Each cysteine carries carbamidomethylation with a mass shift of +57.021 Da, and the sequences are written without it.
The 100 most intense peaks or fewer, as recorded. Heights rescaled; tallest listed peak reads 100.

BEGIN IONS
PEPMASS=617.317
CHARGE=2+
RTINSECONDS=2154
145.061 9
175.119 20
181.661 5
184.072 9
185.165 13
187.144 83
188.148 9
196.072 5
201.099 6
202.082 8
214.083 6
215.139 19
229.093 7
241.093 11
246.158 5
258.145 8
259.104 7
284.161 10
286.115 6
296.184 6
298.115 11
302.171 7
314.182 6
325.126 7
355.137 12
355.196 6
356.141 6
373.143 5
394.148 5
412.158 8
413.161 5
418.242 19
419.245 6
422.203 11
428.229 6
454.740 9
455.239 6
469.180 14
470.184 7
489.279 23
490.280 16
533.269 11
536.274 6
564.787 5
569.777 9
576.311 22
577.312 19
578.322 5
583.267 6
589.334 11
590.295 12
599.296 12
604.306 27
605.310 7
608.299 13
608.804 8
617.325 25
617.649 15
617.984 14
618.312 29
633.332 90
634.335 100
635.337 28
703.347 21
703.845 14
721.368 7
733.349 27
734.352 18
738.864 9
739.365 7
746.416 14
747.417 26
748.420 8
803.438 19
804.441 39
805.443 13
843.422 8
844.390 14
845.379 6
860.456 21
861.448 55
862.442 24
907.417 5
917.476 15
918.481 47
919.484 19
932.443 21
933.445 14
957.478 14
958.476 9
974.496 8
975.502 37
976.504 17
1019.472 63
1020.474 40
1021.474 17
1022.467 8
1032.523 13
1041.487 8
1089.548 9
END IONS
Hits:
* LVNGESM(ox)AAVAR (90%)
PTMs: oxidation on M7; Theoretical neutral mass: 1232.6183 Da; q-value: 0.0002; Source protein: Bifunctional (p)ppGpp synthase/hydrolase RelA (relA, P9WHG9); Neutral mass: 1232.619 Da; Residues the ladder does not order: L1-E5, M7-V10
Fragment ions: 175.119 -> y1, 246.158 -> y2, 634.335 -> y6, 721.368 -> y7, 957.478 -> y10-64, 583.267 -> b6-17, 185.165 -> a2, 635.337 -> y6 iso1, 958.476 -> y10-64 iso1

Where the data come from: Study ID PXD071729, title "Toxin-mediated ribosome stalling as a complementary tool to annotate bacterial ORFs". Origin (species): Mycobacterium tuberculosis H37Rv. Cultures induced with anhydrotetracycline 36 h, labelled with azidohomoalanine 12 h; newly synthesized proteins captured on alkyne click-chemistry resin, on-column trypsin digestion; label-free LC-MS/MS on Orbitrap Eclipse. Proteins were subjected to digestion with trypsin. Measurements were performed with Orbitrap Eclipse as the instrument.